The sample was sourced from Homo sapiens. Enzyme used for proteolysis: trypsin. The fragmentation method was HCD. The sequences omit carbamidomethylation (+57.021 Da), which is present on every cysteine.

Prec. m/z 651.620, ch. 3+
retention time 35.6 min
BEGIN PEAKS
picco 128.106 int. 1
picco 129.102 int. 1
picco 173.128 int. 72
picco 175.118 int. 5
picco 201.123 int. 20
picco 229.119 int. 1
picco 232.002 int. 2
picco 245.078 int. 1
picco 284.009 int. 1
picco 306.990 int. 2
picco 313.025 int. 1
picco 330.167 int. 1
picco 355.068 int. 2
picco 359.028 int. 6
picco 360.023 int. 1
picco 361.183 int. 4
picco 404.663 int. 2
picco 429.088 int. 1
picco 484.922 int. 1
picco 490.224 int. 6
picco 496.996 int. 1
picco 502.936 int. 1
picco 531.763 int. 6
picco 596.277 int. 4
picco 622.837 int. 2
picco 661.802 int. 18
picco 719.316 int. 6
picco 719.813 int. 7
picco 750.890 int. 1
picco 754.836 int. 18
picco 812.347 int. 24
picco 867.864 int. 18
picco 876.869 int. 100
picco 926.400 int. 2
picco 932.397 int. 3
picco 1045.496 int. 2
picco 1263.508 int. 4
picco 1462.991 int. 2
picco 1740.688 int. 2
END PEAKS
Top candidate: TVEDADMELTSRDEGER
Confidence: 99%
PTMs: none | Molecular formula: C76H125N23O35S | Share of listed intensity explained: 90% | Taxon: Homo sapiens | Measured neutral mass: 1951.838 Da | Order taken from the database: L9-D13, G15-E16
Annotated peaks:
* 175.12 = y1 +R
* 361.18 = y3 +GE
* 490.22 = y4 +E
* 531.76 = y9^2
* 596.28 = y10^2 +E
* 661.80 = y11^2 +M
* 719.32 = y12^2 +D
* 754.84 = y13^2 +A
* 812.35 = y14^2 +D
* 876.87 = y15^2 +E
* 926.40 = y16^2 +V
* 201.12 = b2 +TV
* 330.17 = b3 +E
* 932.40 = y8-NH3
* 1045.50 = y9-NH3
* 867.86 = y15-H2O^2
* 173.13 = a2
* 229.12 = int VE
* 245.08 = int ED
* 719.81 = y12^2 M+1